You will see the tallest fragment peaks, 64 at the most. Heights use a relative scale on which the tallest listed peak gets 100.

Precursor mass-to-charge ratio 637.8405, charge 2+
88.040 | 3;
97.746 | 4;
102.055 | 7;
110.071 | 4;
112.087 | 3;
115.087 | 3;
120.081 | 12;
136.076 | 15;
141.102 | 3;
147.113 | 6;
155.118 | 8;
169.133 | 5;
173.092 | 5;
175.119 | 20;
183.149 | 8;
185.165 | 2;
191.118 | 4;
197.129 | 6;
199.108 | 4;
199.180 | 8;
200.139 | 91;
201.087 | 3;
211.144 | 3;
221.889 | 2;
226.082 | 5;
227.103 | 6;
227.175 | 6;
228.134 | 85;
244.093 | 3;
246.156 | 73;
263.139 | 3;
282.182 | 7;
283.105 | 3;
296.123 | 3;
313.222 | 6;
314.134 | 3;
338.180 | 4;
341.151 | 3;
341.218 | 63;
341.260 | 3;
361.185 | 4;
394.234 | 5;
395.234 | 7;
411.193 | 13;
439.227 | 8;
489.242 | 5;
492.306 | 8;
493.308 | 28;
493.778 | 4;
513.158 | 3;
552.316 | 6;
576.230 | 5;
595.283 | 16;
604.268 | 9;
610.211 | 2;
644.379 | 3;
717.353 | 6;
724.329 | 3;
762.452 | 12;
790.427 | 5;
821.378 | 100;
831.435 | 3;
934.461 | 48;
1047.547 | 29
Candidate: NLILPESFDAR
Certainty: secure
Monoisotopic mass: 1273.6667 Da
Precursor mass error: -0.2 ppm
Share of listed intensity explained: 74%
Cleavages seen: 8 of 10
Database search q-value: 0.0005
Stretches of unproven order: N1-L2, S7-F8
Fragment annotation: 88.040 imm. D, 102.055 imm. E, 112.087 imm. R-NH3, 120.081 imm. F, 175.119 y1, 183.149 int LP-CO, 199.108 int PE-CO, 199.180 int LI-CO, 200.139 a2, 211.144 int LP, 227.103 int PE, 227.175 int LI, 228.134 b2, 246.156 y2, 296.123 int PES-H2O, 313.222 a3, 314.134 int PES, 341.218 b3, 361.185 y3, 411.193 y7(2+), 576.230 int PESFD, 595.283 y5, 724.329 y6, 821.378 y7, 934.461 y8, 1047.547 y9

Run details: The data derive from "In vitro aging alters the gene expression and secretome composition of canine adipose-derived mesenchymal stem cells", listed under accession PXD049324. The analysed material came from Canis lupus familiaris. The study asks how in vitro aging (serial passaging) of canine adipose-derived mesenchymal stem cells changes their gene expression and secretome. Conditioned serum-free medium was collected from cells of six donors at passages 3 and 6 and analysed by LC-MS/MS proteomics. Sample details: strain: adipose-derived mesenchymal stem cells; material: secretome (conditioned culture medium); health: healthy donor; medium: serum-free DMEM low glucose, 48 h; extract: TCA/deoxycholate protein precipitation, trypsin digest. Cleavage enzyme: trypsin. For these measurements the instrument was Q Exactive Plus.